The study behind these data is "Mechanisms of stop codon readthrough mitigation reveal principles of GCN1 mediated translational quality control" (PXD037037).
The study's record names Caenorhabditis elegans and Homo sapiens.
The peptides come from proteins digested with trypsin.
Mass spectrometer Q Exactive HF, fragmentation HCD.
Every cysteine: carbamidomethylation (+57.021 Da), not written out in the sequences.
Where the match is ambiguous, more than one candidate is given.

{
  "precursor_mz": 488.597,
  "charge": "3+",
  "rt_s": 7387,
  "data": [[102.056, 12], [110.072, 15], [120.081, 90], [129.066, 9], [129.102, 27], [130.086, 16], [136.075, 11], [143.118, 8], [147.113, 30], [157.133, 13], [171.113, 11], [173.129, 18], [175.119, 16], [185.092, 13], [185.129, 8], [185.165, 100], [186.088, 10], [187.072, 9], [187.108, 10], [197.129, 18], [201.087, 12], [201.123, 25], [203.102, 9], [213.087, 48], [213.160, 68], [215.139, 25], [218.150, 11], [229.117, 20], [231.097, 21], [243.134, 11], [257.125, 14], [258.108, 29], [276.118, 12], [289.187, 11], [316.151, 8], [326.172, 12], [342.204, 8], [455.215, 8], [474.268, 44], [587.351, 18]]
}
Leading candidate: EITEISGFIGQAAK
Confidence: very likely
Mods: none
Calculated monoisotopic mass: 1462.7668 Da
Intensity explained: 41%
Bonds covered: 6 of 13
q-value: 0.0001
Taxon: Caenorhabditis elegans
Observed mass: 1462.769 Da
Residues whose order the peaks leave open: E1-I2, T3-F8, G10-Q11
Ions assigned:
147.113 → y1
218.150 → y2
289.187 → y3
474.268 → y5
587.351 → y6
243.134 → b2
129.102 → y1-H2O
130.086 → y1-NH3
201.123 → y2-NH3
326.172 → b3-H2O
455.215 → b4-H2O
102.056 → a1
215.139 → a2
257.125 → internal GQA
120.081 → F immonium